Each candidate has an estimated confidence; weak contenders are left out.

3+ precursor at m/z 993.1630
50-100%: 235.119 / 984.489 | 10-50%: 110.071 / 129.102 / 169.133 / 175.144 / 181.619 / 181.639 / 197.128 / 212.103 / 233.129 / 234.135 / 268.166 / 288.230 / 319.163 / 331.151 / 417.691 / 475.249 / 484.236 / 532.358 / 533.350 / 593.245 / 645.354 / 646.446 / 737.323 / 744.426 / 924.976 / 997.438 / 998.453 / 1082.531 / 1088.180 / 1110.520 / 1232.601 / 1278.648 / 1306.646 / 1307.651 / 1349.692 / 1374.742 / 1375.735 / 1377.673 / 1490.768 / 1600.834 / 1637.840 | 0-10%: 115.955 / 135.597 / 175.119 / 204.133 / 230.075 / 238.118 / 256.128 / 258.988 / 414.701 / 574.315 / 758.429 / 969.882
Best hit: SRDYTNPYLPVAPSAIDSTGQVAVGVDGK
Probability: 0.90
Modified residues: none; Elemental formula: C130H205N35O45; Precursor error: -5.3 ppm; Cleavages seen: 13 of 28; Measured neutral mass: 2976.467 Da; Residues whose order the peaks leave open: S1-N6, P10-V11, P13-I16, D17-Q21, G25-V26, G28-K29
Explained peaks:
| m/z | ion |
|---|---|
| 129.102 | y1-H2O |
| 204.133 | y2 |
| 238.118 | int. APS-H2O |
| 256.128 | int. APS |
| 268.166 | int. PVA |
| 319.163 | y3 |
| 417.691 | b7++ |
| 475.249 | y5 |
| 574.315 | y6 |
| 645.354 | y7 |
| 737.323 | b6 |
| 744.426 | y8 |
| 997.438 | b8 |
| 1082.531 | a9 |
| 1110.520 | b9 |
| 1232.601 | y13 |
| 1278.648 | a11 |
| 1306.646 | b11 |
| 1307.651 | b11 M+1 |
| 1349.692 | a12 |
| 1377.673 | b12 |
| 1600.834 | y17 |

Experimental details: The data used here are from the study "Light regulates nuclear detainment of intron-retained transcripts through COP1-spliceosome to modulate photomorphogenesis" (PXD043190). Sample: Arabidopsis thaliana. Sample conditions: genotype: DCS3 overexpression (HA tag); treatment: immunoprecipitation bait DCS3 (HA tag). The peptides result from digestion with trypsin. Instrument: Orbitrap Fusion (fragmentation by HCD).